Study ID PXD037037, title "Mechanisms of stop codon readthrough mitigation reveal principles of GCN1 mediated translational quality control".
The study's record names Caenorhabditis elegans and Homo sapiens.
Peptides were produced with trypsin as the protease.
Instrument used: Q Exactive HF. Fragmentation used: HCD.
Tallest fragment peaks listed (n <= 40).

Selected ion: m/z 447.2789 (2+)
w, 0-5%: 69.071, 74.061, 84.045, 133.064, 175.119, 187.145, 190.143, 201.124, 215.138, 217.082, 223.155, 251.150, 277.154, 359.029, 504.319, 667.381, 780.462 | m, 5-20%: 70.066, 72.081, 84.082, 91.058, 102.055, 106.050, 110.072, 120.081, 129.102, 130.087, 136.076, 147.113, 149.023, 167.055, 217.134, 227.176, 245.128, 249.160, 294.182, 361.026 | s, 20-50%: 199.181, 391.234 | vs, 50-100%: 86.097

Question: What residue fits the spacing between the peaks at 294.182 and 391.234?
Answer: The separation is 97.052, consistent with proline (P) at residue mass 97.053.

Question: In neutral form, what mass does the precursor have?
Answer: The expression (m/z − 1.00728) × 2 evaluates to 892.543 Da.

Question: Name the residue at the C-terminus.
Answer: K = lysine.

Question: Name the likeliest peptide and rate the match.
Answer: ILYIPFK, 99%

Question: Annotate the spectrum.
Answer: 70.066 -> Imm-P | 84.082 -> Imm-K-NH3 | 86.097 -> Imm-L/I | 120.081 -> Imm-F | 129.102 -> y1-H2O | 130.087 -> y1-NH3 | 136.076 -> Imm-Y | 147.113 -> y1 | 199.181 -> a2 | 217.134 -> int PF-CO | 227.176 -> b2 | 245.128 -> int PF | 277.154 -> y2-NH3 | 294.182 -> y2 | 391.234 -> y3 | 504.319 -> y4 | 667.381 -> y5 | 780.462 -> y6